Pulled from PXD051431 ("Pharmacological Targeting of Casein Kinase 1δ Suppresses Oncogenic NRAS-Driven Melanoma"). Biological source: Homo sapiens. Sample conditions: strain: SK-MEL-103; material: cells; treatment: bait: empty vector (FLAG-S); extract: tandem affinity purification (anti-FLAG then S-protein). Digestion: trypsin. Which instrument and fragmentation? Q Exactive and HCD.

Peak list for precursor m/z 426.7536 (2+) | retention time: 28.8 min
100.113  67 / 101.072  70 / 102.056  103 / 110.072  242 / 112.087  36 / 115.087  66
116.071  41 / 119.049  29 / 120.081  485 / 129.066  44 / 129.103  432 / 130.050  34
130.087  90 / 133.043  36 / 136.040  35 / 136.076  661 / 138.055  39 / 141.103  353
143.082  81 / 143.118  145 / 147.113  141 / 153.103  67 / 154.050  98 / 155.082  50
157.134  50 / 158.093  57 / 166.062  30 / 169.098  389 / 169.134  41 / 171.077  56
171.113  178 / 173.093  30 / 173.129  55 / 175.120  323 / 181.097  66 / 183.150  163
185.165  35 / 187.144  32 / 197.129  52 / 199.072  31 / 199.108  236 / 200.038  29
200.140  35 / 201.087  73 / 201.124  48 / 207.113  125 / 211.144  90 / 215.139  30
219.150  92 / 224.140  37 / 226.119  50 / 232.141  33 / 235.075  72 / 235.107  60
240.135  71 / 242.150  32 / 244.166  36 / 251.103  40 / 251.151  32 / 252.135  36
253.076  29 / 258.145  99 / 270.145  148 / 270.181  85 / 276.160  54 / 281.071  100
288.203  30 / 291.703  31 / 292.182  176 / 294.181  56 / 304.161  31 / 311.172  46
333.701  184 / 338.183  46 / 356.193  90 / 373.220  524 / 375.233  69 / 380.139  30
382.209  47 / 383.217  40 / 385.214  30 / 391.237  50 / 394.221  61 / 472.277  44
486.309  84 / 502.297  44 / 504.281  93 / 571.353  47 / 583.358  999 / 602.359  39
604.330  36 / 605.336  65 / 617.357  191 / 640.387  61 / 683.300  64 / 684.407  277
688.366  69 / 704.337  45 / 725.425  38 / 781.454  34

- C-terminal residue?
  That is arginine (R).

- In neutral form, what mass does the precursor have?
  851.493 Da; that is (m/z − 1.00728) times 2.

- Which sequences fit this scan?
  {"APTPIPTR": "very strong, 99%"}

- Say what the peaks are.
  112.087 → immonium R-NH3
141.103 → a2+
158.093 → y1-NH3+
169.098 → b2+
175.120 → y1+
242.150 → a3+
252.135 → b3-H2O+
270.145 → b3+
292.182 → y5++
333.701 → y6-H2O++
356.193 → y3-NH3+
373.220 → y3+
391.237 → y7++
486.309 → y4+
583.358 → y5+
684.407 → y6+
781.454 → y7+

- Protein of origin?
  Drebrin (DBN1, Q16643), residues 329 to 336.